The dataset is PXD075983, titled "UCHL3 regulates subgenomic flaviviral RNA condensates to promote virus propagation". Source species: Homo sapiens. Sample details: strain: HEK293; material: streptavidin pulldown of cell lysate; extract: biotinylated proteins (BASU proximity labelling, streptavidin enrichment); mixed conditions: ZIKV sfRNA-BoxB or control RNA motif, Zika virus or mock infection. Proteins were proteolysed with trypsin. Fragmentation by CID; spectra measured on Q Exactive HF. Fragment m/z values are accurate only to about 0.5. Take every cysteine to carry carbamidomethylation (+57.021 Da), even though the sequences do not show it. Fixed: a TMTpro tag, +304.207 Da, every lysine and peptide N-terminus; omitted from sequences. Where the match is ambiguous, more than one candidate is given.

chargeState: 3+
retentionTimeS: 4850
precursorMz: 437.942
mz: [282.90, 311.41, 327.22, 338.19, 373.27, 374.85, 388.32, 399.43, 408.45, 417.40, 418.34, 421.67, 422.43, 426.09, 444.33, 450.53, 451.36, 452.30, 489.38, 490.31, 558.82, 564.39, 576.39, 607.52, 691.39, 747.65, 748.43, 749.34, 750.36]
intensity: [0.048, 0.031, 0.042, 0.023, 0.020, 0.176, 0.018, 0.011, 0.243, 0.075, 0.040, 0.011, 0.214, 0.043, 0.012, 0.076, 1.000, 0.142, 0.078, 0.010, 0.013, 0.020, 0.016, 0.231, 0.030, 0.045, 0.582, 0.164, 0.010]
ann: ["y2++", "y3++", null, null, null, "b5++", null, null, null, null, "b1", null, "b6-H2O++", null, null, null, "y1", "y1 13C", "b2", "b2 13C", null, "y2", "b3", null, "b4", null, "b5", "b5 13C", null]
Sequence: IASDGLK
Match confidence: 0.99
Next best: nothing close
PTMs: only the fixed ones; Calculated monoisotopic mass: 1310.8055 Da; Cleavages seen: 6 of 6; Species: Homo sapiens; Measured neutral mass: 1310.804 Da; Residues the ladder does not order: none